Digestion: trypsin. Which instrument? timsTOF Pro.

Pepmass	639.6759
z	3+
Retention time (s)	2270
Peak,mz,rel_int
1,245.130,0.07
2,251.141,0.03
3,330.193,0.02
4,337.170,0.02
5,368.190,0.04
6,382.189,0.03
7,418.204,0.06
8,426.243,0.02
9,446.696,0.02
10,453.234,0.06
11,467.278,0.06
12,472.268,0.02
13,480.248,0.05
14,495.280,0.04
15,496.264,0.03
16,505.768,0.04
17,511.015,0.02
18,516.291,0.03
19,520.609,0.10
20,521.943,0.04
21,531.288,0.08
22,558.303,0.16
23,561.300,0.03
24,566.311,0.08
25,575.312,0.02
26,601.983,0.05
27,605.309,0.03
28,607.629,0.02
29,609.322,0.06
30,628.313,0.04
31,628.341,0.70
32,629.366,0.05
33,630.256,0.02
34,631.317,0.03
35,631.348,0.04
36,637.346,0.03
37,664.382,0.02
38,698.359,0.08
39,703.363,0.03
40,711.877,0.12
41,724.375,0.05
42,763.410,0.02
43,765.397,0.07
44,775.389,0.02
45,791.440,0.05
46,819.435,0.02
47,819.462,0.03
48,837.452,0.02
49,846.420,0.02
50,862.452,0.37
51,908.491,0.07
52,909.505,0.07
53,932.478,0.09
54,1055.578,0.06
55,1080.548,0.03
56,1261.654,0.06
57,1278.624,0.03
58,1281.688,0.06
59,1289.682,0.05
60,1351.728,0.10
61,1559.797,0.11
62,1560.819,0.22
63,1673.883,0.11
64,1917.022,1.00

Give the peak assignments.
{"y4": 418.20, "y5 +L": 531.29, "y6 +P": 628.34, "y7 +H": 765.40, "y8 +P": 862.45, "y10 +AF": 1080.55, "y13 +ASL": 1351.73, "y14 2+ +A": 711.88, "y15 +H": 1559.80, "y15 3+": 520.61, "y16 3+ +L": 558.30, "y17 3+ +M": 601.98, "b2 +LM": 245.13, "b4 +LH": 495.28, "b5 +A": 566.31, "b6 +A": 637.35, "b7 +S": 724.38, "b8 +L": 837.45, "b9 +A": 908.49, "b10 +F": 1055.58, "b12 +PH": 1289.68, "y9-H2O 2+": 496.26, "y14-NH3 2+": 703.36, "b8-H2O": 819.46, "a4": 467.28, "p": 1917.02, "int(MLH)": 382.19}

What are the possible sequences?
LMLHAASLAFPHPLGGER
Certainty: 99%
Also possible: n/a